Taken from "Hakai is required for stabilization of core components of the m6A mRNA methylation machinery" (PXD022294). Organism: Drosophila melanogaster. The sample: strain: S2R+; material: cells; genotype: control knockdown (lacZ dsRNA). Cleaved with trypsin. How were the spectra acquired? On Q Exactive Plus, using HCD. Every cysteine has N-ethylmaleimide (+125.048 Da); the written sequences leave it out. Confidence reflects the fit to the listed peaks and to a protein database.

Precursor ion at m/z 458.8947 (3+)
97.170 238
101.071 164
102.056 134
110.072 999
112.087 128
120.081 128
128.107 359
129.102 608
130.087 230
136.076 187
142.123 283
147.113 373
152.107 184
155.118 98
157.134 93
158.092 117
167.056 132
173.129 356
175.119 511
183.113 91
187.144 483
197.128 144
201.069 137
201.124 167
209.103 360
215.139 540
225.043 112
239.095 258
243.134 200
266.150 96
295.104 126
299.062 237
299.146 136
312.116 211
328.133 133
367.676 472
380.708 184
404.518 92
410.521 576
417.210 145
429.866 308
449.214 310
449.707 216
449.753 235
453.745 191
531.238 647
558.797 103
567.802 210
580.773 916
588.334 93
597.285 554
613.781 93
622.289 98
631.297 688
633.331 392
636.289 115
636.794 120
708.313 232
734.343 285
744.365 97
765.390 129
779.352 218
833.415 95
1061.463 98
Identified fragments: {"imm(H)": 110.07, "imm(R-NH3)": 112.09, "y1-NH3": 158.09, "int TV-CO": 173.13, "y1": 175.12, "int TV-H2O": 183.11, "a2": 187.14, "b2-H2O": 197.13, "int TV": 201.12, "b2": 215.14, "y5^2": 299.15, "int VC": 328.13, "y6^2": 367.68, "y7^2": 417.21, "y8^2": 531.24, "y9^2": 580.77, "y5": 597.29, "y10-H2O^2": 622.29, "y10^2": 631.30, "y6": 734.34, "y7": 833.42, "y8": 1061.46}
Putative IDs:
1. LTVCVHHGNNR 99%
Theoretical neutral mass: 1373.6623 Da | Precursor error: +0.0 ppm | Matched intensity: 47% | Order not fixed by the main ion series: H7-N10